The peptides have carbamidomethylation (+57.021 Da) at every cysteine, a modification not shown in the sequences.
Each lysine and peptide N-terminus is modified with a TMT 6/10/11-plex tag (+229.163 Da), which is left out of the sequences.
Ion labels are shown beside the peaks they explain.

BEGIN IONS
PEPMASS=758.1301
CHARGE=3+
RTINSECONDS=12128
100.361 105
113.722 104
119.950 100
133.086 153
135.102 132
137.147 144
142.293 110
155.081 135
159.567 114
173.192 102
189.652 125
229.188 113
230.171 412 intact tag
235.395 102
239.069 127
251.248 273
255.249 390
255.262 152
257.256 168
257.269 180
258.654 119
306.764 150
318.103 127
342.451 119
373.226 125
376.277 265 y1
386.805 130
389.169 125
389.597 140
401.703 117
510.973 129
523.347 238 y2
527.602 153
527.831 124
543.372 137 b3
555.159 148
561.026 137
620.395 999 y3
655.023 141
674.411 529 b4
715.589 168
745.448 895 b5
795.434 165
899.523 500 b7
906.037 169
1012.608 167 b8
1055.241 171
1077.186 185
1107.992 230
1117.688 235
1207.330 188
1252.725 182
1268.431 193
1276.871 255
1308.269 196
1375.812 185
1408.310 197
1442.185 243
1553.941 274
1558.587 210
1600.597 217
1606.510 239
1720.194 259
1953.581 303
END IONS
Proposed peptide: VLTMAPGLVSLEIVPFK
Reliability: very strong
PTMs: only the fixed ones
Molecular formula: C102[13C]8H184N20[15N]2O26S
Theoretical neutral mass: 2271.3682 Da
Precursor error: +0.1 ppm
Backbone bonds with an ion: 8 of 16
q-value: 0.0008
Protein match: 3'-phosphoadenosine 5'-phosphosulfate synthase 1 (A0A3Q2FDV2)
Organism: Cyprinodon variegatus
Measured neutral mass: 2271.368 Da
Order not shown by the fragments: V1-T3, P6-G7, V9-V14

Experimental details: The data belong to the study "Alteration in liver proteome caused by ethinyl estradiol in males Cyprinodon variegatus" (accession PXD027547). The sample was prepared from Cyprinodon variegatus. Sample conditions: run type: fraction series; material: liver; sex: male; TMT mix: 5 ethinyl estradiol 100 ng/L pools and 5 solvent control (DMSO) pools; time: 7 days exposure. The proteins had been digested by trypsin. Spectrometer: LTQ Orbitrap Elite.